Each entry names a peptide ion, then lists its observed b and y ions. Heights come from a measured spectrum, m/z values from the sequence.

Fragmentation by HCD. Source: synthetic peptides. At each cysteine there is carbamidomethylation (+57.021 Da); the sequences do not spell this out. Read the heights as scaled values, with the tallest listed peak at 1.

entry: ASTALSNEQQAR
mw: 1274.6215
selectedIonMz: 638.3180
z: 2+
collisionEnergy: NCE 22
mz: [159.076, 175.119, 246.156, 260.124, 331.161, 374.215, 416.699, 444.245, 473.241, 502.273, 508.760, 531.277, 559.283, 602.799, 631.316, 645.320, 745.359, 774.363, 832.391, 902.421, 945.475, 1016.512, 1030.480, 1101.517, 1117.560]
intensity: [0.02, 0.09, 0.12, 0.05, 0.26, 0.12, 0.01, 0.31, 0.05, 0.16, 0.08, 0.07, 0.25, 0.05, 0.14, 0.02, 0.28, 0.05, 1.00, 0.03, 0.41, 0.12, 0.05, 0.04, 0.02]
ion: ["b2", "y1", "y2", "b3", "b4", "y3", "y7++", "b5", "y8++", "y4", "y9++", "b6", "y10++", "y11++", "y5", "b7", "y6", "b8", "y7", "b9", "y8", "y9", "b10", "b11", "y10"]

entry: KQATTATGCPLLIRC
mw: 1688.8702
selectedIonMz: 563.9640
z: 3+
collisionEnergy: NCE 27
mz: [179.048, 328.198, 335.150, 351.693, 380.203, 386.231, 429.246, 448.234, 460.219, 466.246, 508.745, 530.293, 545.281, 561.318, 565.287, 601.330, 621.829, 631.323, 674.402, 702.378, 756.422, 759.400, 771.455, 919.430, 931.485, 988.507, 1129.567]
intensity: [0.62, 0.03, 0.07, 0.05, 0.05, 0.63, 0.02, 0.26, 0.06, 0.05, 0.03, 0.04, 0.03, 0.43, 0.03, 0.15, 0.01, 0.01, 0.16, 0.14, 0.04, 0.20, 1.00, 0.29, 0.03, 0.03, 0.03]
ion: ["y1", "b3", "y2", "b7++", "b8++", "y6++", "b4", "y3", "b9++", "y7++", "b10++", "b5", "y9++", "y4", "b11++", "b6", "b12++", "y11++", "y5", "b7", "b14++", "b8", "y6", "b9", "y7", "y8", "b11"]

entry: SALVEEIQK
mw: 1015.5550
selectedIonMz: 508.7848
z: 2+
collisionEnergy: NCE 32
mz: [147.113, 159.076, 272.160, 275.171, 373.208, 388.255, 500.271, 517.298, 646.341, 745.409, 858.493]
intensity: [0.67, 0.57, 0.48, 0.19, 0.13, 0.10, 0.08, 0.14, 1.00, 0.79, 0.37]
ion: ["y1", "b2", "b3", "y2", "y6++", "y3", "b5", "y4", "y5", "y6", "y7"]

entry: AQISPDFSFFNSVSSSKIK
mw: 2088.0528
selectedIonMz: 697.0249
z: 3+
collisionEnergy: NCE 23
mz: [147.113, 200.103, 260.197, 313.187, 388.292, 400.219, 418.248, 475.324, 548.803, 562.356, 622.338, 649.388, 665.854, 739.388, 748.456, 759.367, 796.901, 835.488, 845.428, 888.944, 945.486, 949.531, 971.981, 993.468, 1096.600, 1140.536, 1243.668, 1330.700, 1477.769]
intensity: [0.01, 0.64, 0.01, 0.15, 0.01, 0.08, 0.01, 0.01, 0.01, 0.01, 0.01, 0.04, 0.01, 0.03, 0.01, 0.01, 0.02, 0.02, 0.53, 0.85, 1.00, 0.02, 0.01, 0.01, 0.02, 0.01, 0.01, 0.01, 0.01]
ion: ["y1", "b2", "y2", "b3", "y3", "b4", "y8++", "y4", "y10++", "y5", "y11++", "y6", "y12++", "y13++", "y7", "b7", "y14++", "y8", "y15++", "y16++", "y17++", "y9", "b18++", "b9", "y10", "b10", "y11", "y12", "y13"]